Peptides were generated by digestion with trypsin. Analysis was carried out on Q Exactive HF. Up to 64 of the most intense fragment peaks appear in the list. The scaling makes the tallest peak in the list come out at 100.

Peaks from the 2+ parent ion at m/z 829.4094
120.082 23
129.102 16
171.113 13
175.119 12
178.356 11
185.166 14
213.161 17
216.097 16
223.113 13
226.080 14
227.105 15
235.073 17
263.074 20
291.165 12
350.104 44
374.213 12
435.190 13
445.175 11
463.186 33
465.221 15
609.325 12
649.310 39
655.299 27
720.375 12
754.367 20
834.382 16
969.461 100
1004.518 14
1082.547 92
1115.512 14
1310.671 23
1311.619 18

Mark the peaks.
175.119 (y1), 216.097 (internal SQ), 235.073 (internal SM[Oxidation]), 350.104 (internal SM[Oxidation]D), 435.190 (a4), 445.175 (b4-H2O), 463.186 (b4), 655.299 (y5), 754.367 (y6), 969.461 (y8), 1082.547 (y9), 1310.671 (y11)

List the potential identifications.
ISM[Oxidation]DILSQVSETYR - 0.99

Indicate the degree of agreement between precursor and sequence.
m/z (calc) = 829.4087; error = +0.8 ppm.

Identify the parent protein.
Isoleucine--tRNA ligase (ileS, Q04JB0, Streptococcus pneumoniae), residues 633 to 646.

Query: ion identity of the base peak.
The peak at m/z 969.461 is assigned to y8, which represents the last 8 residues (SQVSETYR), charge 1+.